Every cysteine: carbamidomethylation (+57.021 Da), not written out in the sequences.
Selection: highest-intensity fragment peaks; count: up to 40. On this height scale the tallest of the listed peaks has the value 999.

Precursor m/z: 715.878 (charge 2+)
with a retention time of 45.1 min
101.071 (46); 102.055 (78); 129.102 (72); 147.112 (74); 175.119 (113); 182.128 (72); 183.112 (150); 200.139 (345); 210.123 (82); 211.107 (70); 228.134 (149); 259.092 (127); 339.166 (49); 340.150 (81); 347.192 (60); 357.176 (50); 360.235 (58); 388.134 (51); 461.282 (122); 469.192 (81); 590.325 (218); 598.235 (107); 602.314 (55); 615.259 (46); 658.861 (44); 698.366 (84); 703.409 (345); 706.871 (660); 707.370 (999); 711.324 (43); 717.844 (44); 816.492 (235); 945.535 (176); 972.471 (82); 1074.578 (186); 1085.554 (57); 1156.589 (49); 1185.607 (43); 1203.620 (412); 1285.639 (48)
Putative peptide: QVEEEIIETGKR
Chance of being right: 0.99
Monoisotopic mass: 1429.7413 Da
Precursor neutral mass: 1429.741 Da
Marked peaks:
175.12,y1
360.24,y3
461.28,y4
590.33,y5
703.41,y6
816.49,y7
945.54,y8
1074.58,y9
1203.62,y10
602.31,y10^2+
228.13,b2
357.18,b3
615.26,b5
1185.61,y10-H2O
210.12,b2-H2O
211.11,b2-NH3
339.17,b3-H2O
340.15,b3-NH3
469.19,b4-NH3
598.24,b5-NH3
711.32,b6-NH3
101.07,a1
200.14,a2
706.87,prec-H2O^2+
707.37,prec-NH3^2+
259.09,internal EE
388.13,internal EEE
102.06,immonium E

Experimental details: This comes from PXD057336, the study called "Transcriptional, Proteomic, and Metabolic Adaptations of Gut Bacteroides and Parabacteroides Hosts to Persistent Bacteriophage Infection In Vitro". Protein cleavage by trypsin. MS/MS on Orbitrap Exploris 480, fragmentation by HCD.